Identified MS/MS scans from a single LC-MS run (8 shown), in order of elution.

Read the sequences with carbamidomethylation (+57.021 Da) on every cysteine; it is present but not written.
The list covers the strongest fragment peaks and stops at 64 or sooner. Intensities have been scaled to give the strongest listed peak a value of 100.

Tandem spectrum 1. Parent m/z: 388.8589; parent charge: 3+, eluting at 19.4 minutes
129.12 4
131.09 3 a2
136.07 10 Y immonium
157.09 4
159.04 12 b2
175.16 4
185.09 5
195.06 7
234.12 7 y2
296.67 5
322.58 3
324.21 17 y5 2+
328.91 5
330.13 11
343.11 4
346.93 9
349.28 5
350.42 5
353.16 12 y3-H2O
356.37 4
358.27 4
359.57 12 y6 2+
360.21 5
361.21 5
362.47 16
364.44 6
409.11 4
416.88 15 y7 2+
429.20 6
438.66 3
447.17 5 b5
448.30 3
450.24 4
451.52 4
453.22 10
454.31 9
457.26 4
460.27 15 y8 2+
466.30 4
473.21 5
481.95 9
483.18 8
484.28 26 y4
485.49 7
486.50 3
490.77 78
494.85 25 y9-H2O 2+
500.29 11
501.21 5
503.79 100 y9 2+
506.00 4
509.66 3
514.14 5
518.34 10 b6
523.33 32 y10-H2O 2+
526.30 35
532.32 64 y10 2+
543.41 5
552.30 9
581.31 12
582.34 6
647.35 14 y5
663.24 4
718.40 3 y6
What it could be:
- TGSSNAYLHSK (confident)
Modifications: none
Elemental formula: C49H77N15O18
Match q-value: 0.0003

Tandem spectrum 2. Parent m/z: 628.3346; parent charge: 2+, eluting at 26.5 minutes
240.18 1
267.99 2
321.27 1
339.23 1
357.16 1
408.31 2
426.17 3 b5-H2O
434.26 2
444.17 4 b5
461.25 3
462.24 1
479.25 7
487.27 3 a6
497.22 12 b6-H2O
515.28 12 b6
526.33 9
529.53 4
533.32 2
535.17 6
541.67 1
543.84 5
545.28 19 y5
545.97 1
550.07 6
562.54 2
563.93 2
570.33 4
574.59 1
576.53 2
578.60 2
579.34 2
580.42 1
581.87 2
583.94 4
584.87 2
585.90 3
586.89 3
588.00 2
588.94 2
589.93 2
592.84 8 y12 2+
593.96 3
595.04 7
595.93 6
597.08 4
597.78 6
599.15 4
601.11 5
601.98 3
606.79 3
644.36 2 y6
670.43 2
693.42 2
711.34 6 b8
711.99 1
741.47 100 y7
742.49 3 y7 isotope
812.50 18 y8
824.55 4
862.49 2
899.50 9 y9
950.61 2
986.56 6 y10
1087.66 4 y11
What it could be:
- APTSSAPVPATTR (confident)
Modifications: none
Elemental formula: C53H90N16O19
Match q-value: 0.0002

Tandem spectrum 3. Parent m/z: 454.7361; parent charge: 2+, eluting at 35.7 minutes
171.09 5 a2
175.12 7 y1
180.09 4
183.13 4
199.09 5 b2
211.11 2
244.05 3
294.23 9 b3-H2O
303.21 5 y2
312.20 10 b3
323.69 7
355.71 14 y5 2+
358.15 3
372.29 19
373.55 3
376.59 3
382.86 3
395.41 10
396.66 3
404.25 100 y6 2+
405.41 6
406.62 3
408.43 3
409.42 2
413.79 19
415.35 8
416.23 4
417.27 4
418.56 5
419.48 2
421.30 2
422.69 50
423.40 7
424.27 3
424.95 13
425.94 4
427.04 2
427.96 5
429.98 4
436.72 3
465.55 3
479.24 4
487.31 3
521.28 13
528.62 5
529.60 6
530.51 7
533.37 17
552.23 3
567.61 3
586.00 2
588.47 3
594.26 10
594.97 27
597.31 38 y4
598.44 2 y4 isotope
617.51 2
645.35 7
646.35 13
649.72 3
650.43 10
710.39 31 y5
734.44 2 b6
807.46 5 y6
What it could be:
- TPLM(ox)FQR (fairly confident)
Modifications: oxidation on M4
Elemental formula: C40H65N11O11S
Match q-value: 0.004

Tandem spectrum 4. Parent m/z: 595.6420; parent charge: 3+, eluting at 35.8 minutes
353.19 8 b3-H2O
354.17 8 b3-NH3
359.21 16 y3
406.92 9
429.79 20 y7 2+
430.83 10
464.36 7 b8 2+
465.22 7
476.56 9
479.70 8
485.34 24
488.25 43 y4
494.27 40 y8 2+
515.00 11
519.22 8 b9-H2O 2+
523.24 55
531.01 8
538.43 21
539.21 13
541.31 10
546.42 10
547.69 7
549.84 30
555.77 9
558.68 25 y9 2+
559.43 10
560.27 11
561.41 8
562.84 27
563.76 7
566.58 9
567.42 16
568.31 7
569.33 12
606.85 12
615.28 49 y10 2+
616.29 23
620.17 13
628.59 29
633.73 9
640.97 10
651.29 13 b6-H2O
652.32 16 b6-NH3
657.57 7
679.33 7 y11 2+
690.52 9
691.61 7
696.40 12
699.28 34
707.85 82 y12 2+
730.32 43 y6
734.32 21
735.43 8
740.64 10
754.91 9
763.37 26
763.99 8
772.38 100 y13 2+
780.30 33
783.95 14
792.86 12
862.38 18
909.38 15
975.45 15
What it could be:
- QLEGQLEEKNQELAR (confident)
Modifications: none
Elemental formula: C74H125N23O28
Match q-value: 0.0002

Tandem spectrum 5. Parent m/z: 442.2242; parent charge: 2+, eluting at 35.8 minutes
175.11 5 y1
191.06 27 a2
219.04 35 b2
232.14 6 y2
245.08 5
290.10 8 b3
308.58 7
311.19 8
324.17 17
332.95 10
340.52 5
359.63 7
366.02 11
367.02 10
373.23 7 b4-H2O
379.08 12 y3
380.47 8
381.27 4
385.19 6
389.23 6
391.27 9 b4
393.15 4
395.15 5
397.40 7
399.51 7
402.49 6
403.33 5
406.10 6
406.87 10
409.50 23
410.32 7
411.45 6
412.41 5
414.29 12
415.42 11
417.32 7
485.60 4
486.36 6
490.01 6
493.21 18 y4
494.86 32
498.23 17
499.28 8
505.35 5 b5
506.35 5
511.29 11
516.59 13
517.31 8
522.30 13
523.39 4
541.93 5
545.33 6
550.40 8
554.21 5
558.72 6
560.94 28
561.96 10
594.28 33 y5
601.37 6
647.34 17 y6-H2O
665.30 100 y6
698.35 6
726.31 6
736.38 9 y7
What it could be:
- FAATNFGR (confident)
Modifications: none
Elemental formula: C40H58N12O11
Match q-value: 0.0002

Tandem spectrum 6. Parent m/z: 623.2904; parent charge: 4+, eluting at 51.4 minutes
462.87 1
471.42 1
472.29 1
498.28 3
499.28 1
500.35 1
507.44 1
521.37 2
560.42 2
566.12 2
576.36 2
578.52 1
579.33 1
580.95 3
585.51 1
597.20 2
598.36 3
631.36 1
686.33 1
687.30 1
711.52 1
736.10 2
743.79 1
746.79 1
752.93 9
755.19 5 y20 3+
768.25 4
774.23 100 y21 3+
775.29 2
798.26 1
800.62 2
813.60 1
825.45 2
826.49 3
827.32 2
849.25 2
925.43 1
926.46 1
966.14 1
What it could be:
- GIGGM(ox)KPSM(ox)SDTNLAEAGHFFYK (fairly confident)
Modifications: oxidation on M5 and oxidation on M9
Elemental formula: C109H164N28O35S2
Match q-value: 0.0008

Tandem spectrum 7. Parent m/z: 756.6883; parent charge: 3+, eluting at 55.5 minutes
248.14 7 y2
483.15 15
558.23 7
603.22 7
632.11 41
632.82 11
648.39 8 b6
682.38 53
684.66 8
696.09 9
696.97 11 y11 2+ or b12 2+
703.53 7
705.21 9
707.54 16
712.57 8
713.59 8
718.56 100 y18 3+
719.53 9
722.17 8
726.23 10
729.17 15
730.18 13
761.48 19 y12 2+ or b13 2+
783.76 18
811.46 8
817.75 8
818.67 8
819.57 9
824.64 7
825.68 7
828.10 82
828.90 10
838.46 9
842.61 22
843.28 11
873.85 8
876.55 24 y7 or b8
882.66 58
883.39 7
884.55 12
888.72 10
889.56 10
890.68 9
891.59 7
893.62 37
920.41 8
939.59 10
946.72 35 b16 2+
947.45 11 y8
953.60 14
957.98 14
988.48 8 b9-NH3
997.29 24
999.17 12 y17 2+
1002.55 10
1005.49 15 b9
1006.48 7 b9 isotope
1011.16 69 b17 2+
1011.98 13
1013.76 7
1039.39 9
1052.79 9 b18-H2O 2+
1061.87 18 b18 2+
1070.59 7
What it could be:
- DRFSAAVEECRAELEQETK (confident)
Modifications: only the fixed ones
Elemental formula: C93H150N28O36S
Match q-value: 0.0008
Protein's organism: Mus musculus

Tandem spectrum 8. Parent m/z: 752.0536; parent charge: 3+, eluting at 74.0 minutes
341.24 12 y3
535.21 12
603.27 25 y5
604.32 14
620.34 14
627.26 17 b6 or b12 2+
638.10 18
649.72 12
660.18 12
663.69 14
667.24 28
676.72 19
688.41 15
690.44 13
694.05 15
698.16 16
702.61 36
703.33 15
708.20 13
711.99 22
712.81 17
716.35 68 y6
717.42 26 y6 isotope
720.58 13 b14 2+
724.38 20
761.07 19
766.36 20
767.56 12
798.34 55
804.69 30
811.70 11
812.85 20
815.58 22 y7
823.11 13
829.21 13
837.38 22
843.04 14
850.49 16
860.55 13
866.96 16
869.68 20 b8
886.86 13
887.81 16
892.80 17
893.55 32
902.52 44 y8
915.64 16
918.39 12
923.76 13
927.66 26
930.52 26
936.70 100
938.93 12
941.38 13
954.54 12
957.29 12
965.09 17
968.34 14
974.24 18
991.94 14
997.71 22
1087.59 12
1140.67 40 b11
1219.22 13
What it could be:
- APDELTLEVGDIVSVIDM(ox)PPK (fairly confident)
Modifications: oxidation on M18
Elemental formula: C99H164N22O35S
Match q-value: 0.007

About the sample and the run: The study covers Mus musculus and Rattus norvegicus. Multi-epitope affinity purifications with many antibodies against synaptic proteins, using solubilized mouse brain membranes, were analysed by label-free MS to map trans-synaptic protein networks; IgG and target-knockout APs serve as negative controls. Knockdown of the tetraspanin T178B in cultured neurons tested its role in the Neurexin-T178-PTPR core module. Conditions of this sample: material: brain membrane fraction; treatment: affinity purification with anti-NRX1A; method: Orbitrap Elite, CID top10. Cleaved with trypsin. Fragmentation mode: CID. Low-resolution MS/MS; allow 0.5 m/z on fragment masses.